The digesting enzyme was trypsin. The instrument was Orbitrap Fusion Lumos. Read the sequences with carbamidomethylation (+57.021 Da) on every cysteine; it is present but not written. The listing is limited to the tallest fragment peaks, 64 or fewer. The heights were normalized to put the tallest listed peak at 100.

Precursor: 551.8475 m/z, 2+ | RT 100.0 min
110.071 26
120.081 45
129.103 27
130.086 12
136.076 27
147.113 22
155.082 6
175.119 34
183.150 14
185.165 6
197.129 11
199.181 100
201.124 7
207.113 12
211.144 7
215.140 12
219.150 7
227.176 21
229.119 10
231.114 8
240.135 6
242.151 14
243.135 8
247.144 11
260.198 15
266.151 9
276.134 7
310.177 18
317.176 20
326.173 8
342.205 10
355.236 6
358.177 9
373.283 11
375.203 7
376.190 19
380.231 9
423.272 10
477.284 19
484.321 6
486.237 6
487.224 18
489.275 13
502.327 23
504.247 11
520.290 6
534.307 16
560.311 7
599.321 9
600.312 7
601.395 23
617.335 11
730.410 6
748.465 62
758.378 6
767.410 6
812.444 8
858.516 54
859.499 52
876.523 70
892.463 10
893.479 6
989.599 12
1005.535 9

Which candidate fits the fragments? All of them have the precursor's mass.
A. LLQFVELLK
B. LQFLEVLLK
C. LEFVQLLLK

LLQFVELLK, choice A. In terms of matched b and y ions, the counts are 11 for A, 7 for B and 8 for C.

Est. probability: 0.99
Identified fragments:
m/z 199.181: a2
m/z 876.523: y7
m/z 748.465: y6
m/z 858.516: y7-H2O
m/z 859.499: y7-NH3
m/z 120.081: immonium F
m/z 129.103: y1-H2O
m/z 502.327: y4
m/z 601.395: y5
m/z 147.113: y1
m/z 227.176: b2
m/z 376.190: internal-FVE
m/z 260.198: y2
m/z 242.151: internal-LQ
m/z 489.275: internal-FVEL
m/z 989.599: y8
m/z 215.140: internal-EL-CO
m/z 130.086: y1-NH3
m/z 373.283: y3
m/z 247.144: internal-FV
m/z 504.247: internal-QFVE
m/z 229.119: internal-VE
m/z 342.205: internal-VEL
m/z 358.177: internal-FVE-H2O
m/z 243.135: internal-EL
m/z 219.150: internal-FV-CO
m/z 375.203: internal-QFV
m/z 201.124: internal-VE-CO
m/z 276.134: internal-QF
m/z 355.236: b3
m/z 730.410: b6